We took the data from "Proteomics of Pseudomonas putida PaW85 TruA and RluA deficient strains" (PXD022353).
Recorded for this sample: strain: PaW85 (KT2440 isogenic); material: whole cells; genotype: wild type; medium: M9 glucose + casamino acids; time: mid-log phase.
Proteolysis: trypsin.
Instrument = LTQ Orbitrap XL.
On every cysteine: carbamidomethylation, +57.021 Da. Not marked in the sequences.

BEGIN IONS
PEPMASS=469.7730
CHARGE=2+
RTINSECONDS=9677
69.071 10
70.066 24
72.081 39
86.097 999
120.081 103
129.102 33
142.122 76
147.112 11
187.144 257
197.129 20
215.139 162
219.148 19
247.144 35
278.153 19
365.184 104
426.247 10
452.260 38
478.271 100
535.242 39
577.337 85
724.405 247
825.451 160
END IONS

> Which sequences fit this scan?
ITFVLSMK (almost certain)

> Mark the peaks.
86.097 [imm(L/I)], 187.144 [a(2)], 724.405 [y(6)], 215.139 [b(2)], 825.451 [y(7)], 365.184 [y(3)], 120.081 [imm(F)], 478.271 [y(4)], 577.337 [y(5)], 72.081 [imm(V)], 247.144 [internal FV], 129.102 [y(1)-H2O], 197.129 [b(2)-H2O], 219.148 [internal FV-CO], 278.153 [y(2)], 147.112 [y(1)]

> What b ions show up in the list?
b2.

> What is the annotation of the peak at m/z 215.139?
m/z 215.139 is assigned as b(2), that is, the first 2 residues (IT), charge 1+.

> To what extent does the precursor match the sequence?
The error is +0.8 ppm relative to the theoretical m/z of 469.7726.